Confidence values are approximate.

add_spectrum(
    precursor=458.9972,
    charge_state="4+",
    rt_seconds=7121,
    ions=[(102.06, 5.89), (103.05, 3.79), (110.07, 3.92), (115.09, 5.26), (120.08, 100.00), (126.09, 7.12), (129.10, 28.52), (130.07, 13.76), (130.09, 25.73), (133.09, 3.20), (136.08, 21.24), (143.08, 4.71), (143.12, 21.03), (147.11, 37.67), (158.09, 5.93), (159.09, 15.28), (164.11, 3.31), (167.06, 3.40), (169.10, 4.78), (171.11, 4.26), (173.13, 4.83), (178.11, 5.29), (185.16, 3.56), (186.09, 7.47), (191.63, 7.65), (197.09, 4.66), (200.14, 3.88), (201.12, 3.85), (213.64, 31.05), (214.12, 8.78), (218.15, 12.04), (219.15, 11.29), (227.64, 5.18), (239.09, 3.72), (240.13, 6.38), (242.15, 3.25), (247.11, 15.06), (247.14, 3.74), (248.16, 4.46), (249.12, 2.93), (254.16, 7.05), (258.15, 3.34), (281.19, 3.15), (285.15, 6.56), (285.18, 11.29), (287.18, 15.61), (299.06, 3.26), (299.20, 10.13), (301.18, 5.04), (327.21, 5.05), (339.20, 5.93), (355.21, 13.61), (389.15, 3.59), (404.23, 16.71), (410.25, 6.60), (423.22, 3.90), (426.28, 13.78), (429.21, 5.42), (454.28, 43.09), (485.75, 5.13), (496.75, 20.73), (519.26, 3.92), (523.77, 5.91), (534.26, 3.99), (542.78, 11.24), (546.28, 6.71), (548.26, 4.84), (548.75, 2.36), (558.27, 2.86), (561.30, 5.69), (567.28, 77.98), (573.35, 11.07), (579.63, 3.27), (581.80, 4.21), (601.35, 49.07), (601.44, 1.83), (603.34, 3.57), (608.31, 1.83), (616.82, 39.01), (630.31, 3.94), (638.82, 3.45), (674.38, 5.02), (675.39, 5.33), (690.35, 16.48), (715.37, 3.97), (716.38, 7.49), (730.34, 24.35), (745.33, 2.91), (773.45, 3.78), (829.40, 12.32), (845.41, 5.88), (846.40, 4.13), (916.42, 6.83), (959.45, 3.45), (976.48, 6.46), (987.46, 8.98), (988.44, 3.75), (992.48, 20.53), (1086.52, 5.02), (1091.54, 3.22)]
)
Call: PRTVFVSERELDWAK (confident)
PTMs: none | Chemical formula: C83H129N23O24 | Calculated monoisotopic mass: 1831.9581 Da | Error: +0.9 ppm | Matched intensity: 53% | Bond coverage: 10 of 14 | Protein: Sideroflexin-2 (SFXN2, Q96NB2) | Position in protein: 33-47 | Taxon: Homo sapiens | Residues the ladder does not order: P1-R2, E8-L11
Labelled peaks: immonium E (102.06); immonium F (120.08); y1-H2O (129.10); y1-NH3 (130.09); y1 (147.11); immonium W (159.09); b3++ (178.11); y2-H2O (200.14); y2-NH3 (201.12); y2 (218.15); int VF-CO (219.15); b4++ (227.64); int VF (247.14); b2 (254.16); b5++ (301.18); a3 (327.21); b3 (355.21); y3 (404.23); a4 (426.28); b4 (454.28); y4 (519.26); y8++ (523.77); y9-H2O++ (558.27); y9++ (567.28); a5 (573.35); b5 (601.35); y10++ (616.82); y11++ (690.35); b12++ (715.37)

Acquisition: The sample is from Homo sapiens. Sample details: method: Q Exactive, LC-MS/MS. Fragmented by HCD.